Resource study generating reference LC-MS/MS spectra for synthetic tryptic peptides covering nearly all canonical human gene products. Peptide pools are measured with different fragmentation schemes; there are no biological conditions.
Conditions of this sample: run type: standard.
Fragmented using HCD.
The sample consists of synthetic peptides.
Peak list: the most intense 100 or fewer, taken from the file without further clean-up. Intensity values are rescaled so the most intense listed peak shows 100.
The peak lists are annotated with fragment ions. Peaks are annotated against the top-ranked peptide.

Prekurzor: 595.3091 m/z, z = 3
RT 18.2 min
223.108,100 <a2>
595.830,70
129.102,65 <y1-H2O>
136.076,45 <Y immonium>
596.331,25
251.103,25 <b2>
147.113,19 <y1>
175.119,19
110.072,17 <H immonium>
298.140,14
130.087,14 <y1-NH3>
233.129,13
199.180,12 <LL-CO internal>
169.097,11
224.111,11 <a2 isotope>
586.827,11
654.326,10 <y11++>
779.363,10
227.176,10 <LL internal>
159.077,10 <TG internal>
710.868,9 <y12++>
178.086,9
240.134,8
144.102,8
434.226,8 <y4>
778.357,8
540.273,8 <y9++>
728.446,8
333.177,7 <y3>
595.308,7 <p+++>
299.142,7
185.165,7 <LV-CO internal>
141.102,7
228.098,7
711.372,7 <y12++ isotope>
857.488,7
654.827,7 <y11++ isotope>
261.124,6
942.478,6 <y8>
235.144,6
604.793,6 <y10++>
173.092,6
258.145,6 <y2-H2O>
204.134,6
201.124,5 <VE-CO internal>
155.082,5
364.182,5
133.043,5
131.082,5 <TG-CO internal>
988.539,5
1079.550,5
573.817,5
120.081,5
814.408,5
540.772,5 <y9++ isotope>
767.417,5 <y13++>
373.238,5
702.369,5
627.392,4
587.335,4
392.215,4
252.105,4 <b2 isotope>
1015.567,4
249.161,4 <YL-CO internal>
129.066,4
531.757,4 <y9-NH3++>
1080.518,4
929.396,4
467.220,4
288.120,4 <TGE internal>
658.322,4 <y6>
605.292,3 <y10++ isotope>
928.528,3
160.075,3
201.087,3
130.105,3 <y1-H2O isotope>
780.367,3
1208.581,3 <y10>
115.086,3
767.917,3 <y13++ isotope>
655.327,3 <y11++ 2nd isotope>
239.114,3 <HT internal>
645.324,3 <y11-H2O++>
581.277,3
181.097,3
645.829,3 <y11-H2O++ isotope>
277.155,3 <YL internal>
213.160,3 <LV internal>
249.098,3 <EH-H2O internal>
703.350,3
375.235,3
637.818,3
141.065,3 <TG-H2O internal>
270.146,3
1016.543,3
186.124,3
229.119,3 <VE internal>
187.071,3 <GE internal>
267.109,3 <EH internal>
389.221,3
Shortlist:
1. SYLLVEHQRSHTGEK: 99%
Modified residues: none
Theoretical neutral mass: 1782.9013 Da
Backbone bonds with an ion: 10 of 14
Order not fixed by the main ion series: S1-Y2, Q8-R9, S10-H11, G13-E14